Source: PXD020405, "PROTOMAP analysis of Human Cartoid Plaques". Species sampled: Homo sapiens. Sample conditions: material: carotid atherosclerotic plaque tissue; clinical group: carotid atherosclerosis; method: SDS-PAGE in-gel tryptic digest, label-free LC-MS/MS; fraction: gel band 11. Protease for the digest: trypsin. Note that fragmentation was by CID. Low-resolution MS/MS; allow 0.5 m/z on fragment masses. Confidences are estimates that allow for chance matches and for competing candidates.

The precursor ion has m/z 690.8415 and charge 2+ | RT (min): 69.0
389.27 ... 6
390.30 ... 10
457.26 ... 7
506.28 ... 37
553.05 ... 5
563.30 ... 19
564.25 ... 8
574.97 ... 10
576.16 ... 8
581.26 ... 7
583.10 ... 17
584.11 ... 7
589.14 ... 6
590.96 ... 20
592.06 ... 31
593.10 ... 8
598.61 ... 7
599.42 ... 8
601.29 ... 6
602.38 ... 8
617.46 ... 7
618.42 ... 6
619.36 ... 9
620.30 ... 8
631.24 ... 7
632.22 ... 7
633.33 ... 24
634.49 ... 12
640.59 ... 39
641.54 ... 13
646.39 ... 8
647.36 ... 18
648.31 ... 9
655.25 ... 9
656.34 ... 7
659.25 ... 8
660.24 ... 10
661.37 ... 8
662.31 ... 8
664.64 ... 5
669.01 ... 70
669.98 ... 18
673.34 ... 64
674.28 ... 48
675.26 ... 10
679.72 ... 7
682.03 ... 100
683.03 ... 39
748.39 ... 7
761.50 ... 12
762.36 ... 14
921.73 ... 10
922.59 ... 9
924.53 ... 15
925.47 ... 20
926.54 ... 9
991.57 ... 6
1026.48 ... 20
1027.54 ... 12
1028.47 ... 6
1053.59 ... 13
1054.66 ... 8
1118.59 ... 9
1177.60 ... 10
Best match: TPEEYKGWSVGK
Estimated probability: 0.99
Theoretical neutral mass: 1379.6721 Da; Intensity explained: 30%; Bond coverage: 8 of 11; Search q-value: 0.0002; Organism: Homo sapiens; Residues the ladder does not order: G7-W8, S9-V10, G11-K12
Annotated peaks:
precursor-H2O++ 682.03
y11++ 640.59
y10++ 592.06
y6 633.33
y8 924.53
y9 1053.59
y7 761.50
y6 13C 634.49
y4 390.30
b10 1177.60
y9 13C 1054.66
b5-H2O 602.38
b4 457.26
b6 748.39
b8 991.57